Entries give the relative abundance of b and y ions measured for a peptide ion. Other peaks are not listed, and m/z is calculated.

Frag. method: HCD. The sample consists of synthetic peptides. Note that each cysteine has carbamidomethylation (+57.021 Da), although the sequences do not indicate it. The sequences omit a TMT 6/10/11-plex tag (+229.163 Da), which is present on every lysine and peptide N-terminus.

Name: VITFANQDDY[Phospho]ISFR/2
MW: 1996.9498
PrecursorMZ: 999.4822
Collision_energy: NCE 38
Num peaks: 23
175.119 34 y1
322.187 12 y2
329.239 100 b1
409.219 16 y3
442.323 48 b2
522.303 5 y4
543.370 41 b3
690.439 36 b4
761.476 25 b5
765.333 37 y5
875.519 11 b6
880.360 25 y6
995.387 6 y7
1003.577 6 b7
1118.604 11 b8
1233.631 10 b9
1237.489 8 y9
1308.526 8 y10
1455.594 6 y11
1476.661 12 b10
1556.642 9 y12
1589.745 9 b11
1669.726 7 y13

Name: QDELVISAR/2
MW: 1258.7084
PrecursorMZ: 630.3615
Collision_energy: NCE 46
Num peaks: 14
175.119 64 y1
246.156 10 y2
333.188 12 y3
358.229 16 b1
446.272 9 y4
473.256 50 b2
545.341 7 y5
602.298 100 b3
658.425 13 y6
715.382 69 b4
787.467 23 y7
814.451 25 b5
902.494 6 y8
927.535 3 b6

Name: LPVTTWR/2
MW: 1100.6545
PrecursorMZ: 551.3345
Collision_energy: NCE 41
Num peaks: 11
175.119 59 y1
343.254 83 b1
361.198 11 y2
440.307 7 b2
462.246 6 y3
539.375 22 b3
563.294 11 y4
640.423 24 b4
662.362 8 y5
741.471 14 b5
759.415 100 y6